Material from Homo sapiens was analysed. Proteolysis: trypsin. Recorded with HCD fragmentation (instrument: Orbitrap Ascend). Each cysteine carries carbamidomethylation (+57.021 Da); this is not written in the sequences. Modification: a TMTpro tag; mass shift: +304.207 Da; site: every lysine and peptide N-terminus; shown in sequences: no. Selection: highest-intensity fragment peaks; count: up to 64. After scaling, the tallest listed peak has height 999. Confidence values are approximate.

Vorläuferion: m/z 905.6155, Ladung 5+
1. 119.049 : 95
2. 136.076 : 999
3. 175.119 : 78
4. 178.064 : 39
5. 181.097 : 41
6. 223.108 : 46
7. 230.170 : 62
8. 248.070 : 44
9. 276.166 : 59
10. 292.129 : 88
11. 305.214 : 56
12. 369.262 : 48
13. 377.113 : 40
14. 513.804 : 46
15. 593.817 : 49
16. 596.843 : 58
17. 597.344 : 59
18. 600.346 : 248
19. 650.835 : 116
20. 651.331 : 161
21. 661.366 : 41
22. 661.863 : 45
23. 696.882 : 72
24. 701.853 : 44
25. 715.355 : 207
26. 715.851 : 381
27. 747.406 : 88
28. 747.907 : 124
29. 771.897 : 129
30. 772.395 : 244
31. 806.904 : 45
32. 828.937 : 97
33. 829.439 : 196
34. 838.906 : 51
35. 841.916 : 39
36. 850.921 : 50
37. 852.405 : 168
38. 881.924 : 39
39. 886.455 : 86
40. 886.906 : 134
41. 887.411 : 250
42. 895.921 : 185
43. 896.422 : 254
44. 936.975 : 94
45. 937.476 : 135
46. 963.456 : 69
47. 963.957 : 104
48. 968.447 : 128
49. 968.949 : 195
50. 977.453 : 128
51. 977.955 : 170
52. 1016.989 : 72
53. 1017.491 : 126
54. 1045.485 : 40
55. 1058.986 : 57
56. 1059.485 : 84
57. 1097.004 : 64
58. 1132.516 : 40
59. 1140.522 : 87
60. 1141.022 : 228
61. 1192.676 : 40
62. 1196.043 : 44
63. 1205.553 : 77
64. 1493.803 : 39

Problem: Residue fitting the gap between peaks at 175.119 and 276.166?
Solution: Observed difference: 101.047. Matching residue: threonine (T). Residue mass: 101.048.

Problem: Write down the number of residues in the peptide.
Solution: Peptide length = 28 residues.

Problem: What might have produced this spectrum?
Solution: KCQ[Deamidated]CDELCSYYQSCCTDYTAECKPQVTR
Chance of being right: 98%
Other possibilities: -

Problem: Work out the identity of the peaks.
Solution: y1 = 175.119, y2 = 276.166, y5 = 600.346, y7 = 1192.676, y7++ = 596.843, y8++ = 661.366, y9++ = 696.882, y10 = 1493.803, y10++ = 747.406, y11++ = 828.937, y12++ = 886.455, y13++ = 936.975, y14++ = 1016.989, y15++ = 1097.004, y16++ = 1140.522, b1++ = 369.262, b4++ = 593.817, b5++ = 651.331, b6++ = 715.851, b7++ = 772.395, b8++ = 852.405, b9++ = 895.921, b10++ = 977.453, b11++ = 1058.986, y17-NH3++ = 1196.043, b9-NH3++ = 887.411, b10-H2O++ = 968.447, int. CS = 248.070, int. YQ = 292.129, int. CTD = 377.113, immonium Y = 136.076, whole tag = 305.214, y7++ isotope = 597.344, y8++ isotope = 661.863, y10++ isotope = 747.907, b9++ isotope = 896.422, y13++ isotope = 937.476, b10-H2O++ isotope = 968.949, b10++ isotope = 977.955, y14++ isotope = 1017.491, b11++ isotope = 1059.485, y16++ isotope = 1141.022

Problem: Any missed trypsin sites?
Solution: Number missed: 1, directly after K1.